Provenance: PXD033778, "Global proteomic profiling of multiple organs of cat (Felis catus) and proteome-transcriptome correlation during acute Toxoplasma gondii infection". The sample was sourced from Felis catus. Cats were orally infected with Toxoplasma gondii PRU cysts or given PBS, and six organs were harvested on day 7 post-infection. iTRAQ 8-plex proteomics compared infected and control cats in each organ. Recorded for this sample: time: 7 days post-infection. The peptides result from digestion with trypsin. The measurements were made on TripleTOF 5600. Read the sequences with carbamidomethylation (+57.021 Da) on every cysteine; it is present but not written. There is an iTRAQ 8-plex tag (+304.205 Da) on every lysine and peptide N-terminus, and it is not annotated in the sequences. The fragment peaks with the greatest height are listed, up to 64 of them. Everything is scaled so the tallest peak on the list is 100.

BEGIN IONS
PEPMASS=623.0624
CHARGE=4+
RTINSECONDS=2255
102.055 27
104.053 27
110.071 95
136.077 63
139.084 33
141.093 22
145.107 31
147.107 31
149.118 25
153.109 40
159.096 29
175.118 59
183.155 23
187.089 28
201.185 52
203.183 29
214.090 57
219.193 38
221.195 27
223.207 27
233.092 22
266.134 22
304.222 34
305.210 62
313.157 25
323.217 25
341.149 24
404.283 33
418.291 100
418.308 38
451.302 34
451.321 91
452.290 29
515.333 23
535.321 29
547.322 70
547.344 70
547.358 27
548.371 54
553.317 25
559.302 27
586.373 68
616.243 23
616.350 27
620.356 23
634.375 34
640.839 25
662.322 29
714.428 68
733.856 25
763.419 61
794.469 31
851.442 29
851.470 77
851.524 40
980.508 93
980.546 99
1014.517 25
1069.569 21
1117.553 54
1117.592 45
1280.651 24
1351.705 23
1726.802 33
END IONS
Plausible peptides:
  LESEMEDAYHEHQANLLR	fairly confident, 90%
Formula: C99[13C]7H165N30[15N]O36S; Mass error: +9.9 ppm; Intensity explained: 42%; Bond coverage: 14 of 17; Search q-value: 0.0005; Taxon: Felis catus; Stretches of unproven order: M5-E6, N15-L17
Labelled peaks:
y1	175.12
y4	515.33
y5	586.37
y6	714.43
y7	851.47
y8	980.55
y9	1117.59
y9^2+	559.30
y10	1280.65
y10^2+	640.84
y11	1351.71
y12^2+	733.86
y14	1726.80
b1	418.29
b2	547.34
b3	634.38
b4	763.42
b3-H2O	616.35
immonium E	102.06
immonium M	104.05
immonium H	110.07
immonium Y	136.08